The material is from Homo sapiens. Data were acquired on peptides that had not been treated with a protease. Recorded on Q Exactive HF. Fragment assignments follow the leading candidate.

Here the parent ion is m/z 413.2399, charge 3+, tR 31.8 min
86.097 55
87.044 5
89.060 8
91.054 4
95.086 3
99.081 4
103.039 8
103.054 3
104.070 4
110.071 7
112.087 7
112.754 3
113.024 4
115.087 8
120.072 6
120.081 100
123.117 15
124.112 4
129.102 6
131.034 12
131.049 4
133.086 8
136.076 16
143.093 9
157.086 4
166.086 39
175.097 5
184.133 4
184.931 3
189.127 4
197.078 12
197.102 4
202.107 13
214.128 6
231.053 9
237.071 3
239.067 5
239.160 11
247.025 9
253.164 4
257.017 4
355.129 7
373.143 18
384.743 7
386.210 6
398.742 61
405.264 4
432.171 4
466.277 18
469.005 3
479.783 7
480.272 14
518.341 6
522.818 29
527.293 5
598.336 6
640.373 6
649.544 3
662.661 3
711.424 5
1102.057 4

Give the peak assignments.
[(166.09, "y1 +F"), (598.34, "y4 +RYI"), (711.42, "y5 +I"), (214.13, "b2 +GR"), (527.29, "b5 +AEI"), (640.37, "b6 +I"), (398.74, "b7 2+ +R"), (480.27, "b8 2+ +Y"), (197.10, "b2-NH3"), (86.10, "imm. L/I"), (112.09, "imm. R-NH3"), (120.08, "imm. F"), (136.08, "imm. Y")]

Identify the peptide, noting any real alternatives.
#1 GRAEIIRYIF [99%]

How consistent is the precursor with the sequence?
The error is 0.0 ppm, given a calculated m/z of 413.2399.